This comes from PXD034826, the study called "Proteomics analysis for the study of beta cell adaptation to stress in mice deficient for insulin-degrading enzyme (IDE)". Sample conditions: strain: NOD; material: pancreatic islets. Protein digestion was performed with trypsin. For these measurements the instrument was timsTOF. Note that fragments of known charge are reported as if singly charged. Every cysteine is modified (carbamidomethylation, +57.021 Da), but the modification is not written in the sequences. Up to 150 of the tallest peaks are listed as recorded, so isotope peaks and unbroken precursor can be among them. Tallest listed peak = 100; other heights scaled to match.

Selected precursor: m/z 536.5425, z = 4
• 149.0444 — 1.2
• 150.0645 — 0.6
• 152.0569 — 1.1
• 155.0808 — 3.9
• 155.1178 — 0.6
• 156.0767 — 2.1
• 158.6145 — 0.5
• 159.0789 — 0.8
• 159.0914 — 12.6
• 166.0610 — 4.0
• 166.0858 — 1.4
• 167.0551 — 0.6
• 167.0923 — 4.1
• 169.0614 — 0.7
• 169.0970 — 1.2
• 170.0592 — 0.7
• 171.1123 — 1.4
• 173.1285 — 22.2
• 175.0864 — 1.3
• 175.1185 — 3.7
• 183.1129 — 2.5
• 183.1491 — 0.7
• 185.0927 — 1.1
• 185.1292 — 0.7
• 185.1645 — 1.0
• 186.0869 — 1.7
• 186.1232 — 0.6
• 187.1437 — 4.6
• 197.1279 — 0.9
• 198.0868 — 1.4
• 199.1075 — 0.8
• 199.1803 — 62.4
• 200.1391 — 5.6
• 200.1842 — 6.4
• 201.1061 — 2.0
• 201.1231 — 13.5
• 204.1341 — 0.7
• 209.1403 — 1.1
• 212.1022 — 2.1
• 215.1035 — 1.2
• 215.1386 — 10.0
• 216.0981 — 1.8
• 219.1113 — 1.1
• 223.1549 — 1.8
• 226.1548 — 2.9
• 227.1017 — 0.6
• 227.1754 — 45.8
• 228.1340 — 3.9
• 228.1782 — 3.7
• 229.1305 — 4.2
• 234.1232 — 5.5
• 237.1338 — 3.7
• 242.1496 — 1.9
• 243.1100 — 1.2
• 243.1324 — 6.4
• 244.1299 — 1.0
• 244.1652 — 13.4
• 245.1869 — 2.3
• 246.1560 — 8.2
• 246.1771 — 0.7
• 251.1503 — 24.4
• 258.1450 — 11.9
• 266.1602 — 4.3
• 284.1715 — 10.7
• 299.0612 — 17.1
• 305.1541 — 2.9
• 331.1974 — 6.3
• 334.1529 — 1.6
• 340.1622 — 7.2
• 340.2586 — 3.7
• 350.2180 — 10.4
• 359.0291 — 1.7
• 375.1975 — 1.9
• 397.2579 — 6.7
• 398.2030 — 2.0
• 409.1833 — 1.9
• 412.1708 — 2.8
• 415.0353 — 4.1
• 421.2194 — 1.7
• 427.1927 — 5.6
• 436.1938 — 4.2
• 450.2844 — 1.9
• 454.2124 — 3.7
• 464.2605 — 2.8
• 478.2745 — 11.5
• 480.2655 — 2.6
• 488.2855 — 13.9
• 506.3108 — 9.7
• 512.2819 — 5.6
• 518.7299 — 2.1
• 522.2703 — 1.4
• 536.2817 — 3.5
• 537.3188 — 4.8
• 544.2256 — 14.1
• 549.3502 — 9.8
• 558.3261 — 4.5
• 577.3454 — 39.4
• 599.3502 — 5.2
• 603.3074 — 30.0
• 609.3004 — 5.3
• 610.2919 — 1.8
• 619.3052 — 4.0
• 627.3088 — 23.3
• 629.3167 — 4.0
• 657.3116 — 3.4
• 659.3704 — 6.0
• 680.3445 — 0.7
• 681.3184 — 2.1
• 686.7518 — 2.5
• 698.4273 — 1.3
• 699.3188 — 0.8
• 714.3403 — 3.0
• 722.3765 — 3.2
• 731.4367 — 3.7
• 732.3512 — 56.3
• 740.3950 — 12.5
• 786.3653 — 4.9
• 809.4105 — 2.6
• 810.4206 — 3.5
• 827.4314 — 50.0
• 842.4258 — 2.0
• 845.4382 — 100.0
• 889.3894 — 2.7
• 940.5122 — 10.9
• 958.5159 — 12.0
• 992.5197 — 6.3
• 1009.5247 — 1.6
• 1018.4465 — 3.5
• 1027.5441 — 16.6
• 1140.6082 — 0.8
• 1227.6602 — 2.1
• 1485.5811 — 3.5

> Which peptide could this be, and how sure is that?
#1 LHVVGAPGGQSLSLSLDDLHK (prob. 0.99)

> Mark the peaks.
internal PGG = 212.1022; a_2 = 223.1549; internal VGA = 228.1340; internal GGQ = 243.1100; b_2 = 251.1503; y_2-H2O = 266.1602; y_2 = 284.1715; y_5-H2O++ = 305.1541; internal PGGQ = 340.1622; b_3 = 350.2180; y_3 = 397.2579; internal PGGQS = 427.1927; b_5 = 506.3108; y_4 = 512.2819; a_6 = 549.3502; b_6 = 577.3454; y_5-H2O = 609.3004; y_5-NH3 = 610.2919; y_5 = 627.3088; y_6-H2O = 722.3765; y_6 = 740.3950; y_7-H2O = 809.4105; y_16-H2O++ = 810.4206; y_7 = 827.4314; y_8 = 940.5122; y_9-H2O = 1009.5247; y_9 = 1027.5441; y_11 = 1227.6602

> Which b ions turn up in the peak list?
b2, b3, b5 and b6.